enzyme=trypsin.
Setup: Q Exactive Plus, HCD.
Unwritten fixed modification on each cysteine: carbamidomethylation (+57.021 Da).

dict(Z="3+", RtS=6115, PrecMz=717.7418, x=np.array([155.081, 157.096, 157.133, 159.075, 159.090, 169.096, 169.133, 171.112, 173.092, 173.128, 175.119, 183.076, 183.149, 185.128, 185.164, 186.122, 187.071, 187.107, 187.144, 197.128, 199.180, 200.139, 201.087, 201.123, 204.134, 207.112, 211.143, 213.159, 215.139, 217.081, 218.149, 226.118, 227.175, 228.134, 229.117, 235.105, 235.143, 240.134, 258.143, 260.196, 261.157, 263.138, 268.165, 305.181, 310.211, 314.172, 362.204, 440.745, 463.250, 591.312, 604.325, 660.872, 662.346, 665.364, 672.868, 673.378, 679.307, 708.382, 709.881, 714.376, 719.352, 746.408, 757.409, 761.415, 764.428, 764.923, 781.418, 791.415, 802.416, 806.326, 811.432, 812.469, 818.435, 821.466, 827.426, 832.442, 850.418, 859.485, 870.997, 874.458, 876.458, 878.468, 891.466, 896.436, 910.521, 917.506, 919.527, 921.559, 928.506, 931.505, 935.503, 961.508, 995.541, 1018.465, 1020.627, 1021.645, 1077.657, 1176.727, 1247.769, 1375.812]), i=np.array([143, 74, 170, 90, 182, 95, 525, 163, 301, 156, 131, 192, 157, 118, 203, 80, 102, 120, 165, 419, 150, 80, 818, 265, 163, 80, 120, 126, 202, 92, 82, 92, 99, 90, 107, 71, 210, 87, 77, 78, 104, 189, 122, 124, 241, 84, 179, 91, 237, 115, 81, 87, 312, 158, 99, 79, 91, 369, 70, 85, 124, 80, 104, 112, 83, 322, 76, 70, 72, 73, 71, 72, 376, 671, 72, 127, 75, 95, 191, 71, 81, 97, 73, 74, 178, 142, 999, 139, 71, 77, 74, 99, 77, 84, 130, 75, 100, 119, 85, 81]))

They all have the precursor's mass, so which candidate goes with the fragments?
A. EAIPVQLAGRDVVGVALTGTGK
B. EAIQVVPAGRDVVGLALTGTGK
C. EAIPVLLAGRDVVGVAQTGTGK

C
b and y ions that find a matching peak: 9 for A, 7 for B and 18 for C.

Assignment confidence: 0.99
Interpreted peaks:
| m/z | ion |
|---|---|
| 204.134 | y2 +GK |
| 305.181 | y3 +T |
| 362.204 | y4 +G |
| 463.250 | y5 +T |
| 591.312 | y6 +Q |
| 662.346 | y7 +A |
| 761.415 | y8 +V |
| 818.435 | y9 +G |
| 917.506 | y10 +V |
| 672.868 | y14²⁺ |
| 708.382 | y15²⁺ +A |
| 764.923 | y16²⁺ +L |
| 821.466 | y17²⁺ +L |
| 870.997 | y18²⁺ +V |
| 919.527 | y19²⁺ +P |
| 201.087 | b2 +EA |
| 314.172 | b3 +I |
| 1020.627 | b10 |
| 186.122 | y2-H2O |
| 187.107 | y2-NH3 |
| 812.469 | y17-H2O²⁺ |
| 910.521 | y19-H2O²⁺ |
| 183.076 | b2-H2O |
| 173.092 | a2 |
| 157.096 | internal-VG |
| 157.133 | internal-AI-CO |
| 159.075 | internal-TG |
| 169.133 | internal-PV-CO |
| 171.112 | internal-VA |
| 183.149 | internal-IP-CO |
| 185.128 | internal-AI |
| 185.164 | internal-VL-CO |
| 197.128 | internal-PV |
| 199.180 | internal-LL-CO |
| 211.143 | internal-IP |
| 213.159 | internal-VL |
| 227.175 | internal-LL |
| 228.134 | internal-GVA |
| 310.211 | internal-IPV |